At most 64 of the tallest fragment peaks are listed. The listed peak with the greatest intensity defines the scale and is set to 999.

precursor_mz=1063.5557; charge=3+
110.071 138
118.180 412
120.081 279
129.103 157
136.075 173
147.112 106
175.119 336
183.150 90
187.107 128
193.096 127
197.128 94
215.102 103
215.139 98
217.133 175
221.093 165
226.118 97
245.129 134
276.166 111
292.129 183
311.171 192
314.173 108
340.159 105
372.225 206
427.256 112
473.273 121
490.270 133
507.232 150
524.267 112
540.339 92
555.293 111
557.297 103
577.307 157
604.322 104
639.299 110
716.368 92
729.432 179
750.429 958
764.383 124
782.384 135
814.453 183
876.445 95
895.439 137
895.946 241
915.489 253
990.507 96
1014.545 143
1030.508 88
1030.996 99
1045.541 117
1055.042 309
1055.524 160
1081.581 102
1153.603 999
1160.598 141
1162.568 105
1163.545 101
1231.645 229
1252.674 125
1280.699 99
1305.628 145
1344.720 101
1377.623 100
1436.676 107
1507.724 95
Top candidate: DVSPFPVNPGSIVKDEALAVPAGNPLMTPQK, probability 90%
PTMs: none; Chemical formula: C143H230N36O44S; Monoisotopic mass: 3187.6587 Da; Matched intensity: 32%; Bond coverage: 9 of 30; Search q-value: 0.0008
Assigned peaks:
* 1153.603 = y11
* 120.081 = immonium F
* 372.225 = y3
* 311.171 = int(PVN)
* 814.453 = y7
* 577.307 = y11++
* 129.103 = y1-H2O
* 187.107 = a2
* 1252.674 = y12
* 473.273 = y4
* 555.293 = int(PFPVN)
* 314.173 = int(EAL)
* 147.112 = y1
* 340.159 = int(PAGN)
* 604.322 = y5
* 215.102 = b2
* 1081.581 = y21-NH3++
* 226.118 = int(PAG)
* 876.445 = y17++

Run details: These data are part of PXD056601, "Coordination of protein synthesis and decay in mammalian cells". Source organism: Mus musculus. The digesting enzyme was trypsin. The measurements used Orbitrap Exploris 480 as the mass spectrometer and HCD for fragmentation.